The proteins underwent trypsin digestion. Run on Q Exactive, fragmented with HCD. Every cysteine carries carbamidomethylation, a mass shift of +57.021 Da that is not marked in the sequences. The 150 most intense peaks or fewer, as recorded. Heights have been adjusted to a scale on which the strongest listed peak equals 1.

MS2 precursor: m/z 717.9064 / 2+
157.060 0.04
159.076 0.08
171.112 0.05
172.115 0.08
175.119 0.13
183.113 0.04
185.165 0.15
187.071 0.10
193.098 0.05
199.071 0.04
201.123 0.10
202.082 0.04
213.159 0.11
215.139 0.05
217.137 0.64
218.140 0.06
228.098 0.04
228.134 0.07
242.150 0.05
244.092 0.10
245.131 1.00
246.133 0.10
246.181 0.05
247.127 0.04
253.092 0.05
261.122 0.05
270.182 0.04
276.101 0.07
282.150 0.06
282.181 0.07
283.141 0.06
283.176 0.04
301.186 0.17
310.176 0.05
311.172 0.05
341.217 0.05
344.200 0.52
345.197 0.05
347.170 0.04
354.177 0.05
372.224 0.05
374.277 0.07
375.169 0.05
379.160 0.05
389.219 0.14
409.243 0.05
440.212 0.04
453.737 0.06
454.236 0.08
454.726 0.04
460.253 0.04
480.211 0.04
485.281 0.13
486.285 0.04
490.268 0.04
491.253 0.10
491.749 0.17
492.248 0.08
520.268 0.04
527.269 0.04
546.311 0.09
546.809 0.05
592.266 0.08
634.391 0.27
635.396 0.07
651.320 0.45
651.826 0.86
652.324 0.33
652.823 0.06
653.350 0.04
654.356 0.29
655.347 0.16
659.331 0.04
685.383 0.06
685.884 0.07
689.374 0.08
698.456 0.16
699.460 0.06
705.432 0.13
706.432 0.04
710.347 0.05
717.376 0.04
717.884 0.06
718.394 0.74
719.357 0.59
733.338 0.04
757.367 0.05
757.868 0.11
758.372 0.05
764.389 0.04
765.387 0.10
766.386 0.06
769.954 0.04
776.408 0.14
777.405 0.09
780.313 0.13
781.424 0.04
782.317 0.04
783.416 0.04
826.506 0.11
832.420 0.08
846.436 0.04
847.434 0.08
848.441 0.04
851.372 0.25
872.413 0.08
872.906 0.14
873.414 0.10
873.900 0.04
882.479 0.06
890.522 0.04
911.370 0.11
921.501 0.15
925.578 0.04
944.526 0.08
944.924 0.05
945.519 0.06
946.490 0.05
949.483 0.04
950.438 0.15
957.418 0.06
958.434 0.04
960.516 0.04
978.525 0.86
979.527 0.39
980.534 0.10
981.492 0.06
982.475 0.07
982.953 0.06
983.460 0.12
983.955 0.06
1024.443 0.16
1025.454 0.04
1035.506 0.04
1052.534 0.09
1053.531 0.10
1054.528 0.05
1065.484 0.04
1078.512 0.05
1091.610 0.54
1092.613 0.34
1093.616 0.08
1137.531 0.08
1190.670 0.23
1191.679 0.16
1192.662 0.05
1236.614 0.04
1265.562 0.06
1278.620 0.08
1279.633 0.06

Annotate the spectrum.
a2: 217.137
a2 13C: 218.140
b2: 245.131
b2 13C: 246.133
y2: 246.181
int. VIG: 270.182
b3: 344.200
y3: 374.277
int. PYK: 389.219
int. APYK: 460.253
y10^2: 546.311
y10^2 13C: 546.809
y5: 634.391
y5 13C: 635.396
y6: 705.432
y6 13C: 706.432
y8: 921.501
y9-H2O: 960.516
y9: 978.525
y9 13C: 979.527
y9 13C2: 980.534
y10: 1091.610
y10 13C: 1092.613
y10 13C2: 1093.616
y11: 1190.670
y11 13C: 1191.679

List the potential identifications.
MLVIGSEAPYKVK (prob. 99%)

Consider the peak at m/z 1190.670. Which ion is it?
The ion y11 accounts for m/z 1190.670: the last 11 residues (VIGSEAPYKVK), charge 1+.

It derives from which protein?
Elongation factor 1-gamma 2-like isoform X1 (LOC104212424, A0A1U7V0P8, Nicotiana sylvestris), residues 343 to 355; it is shared, with other genes numbering 4.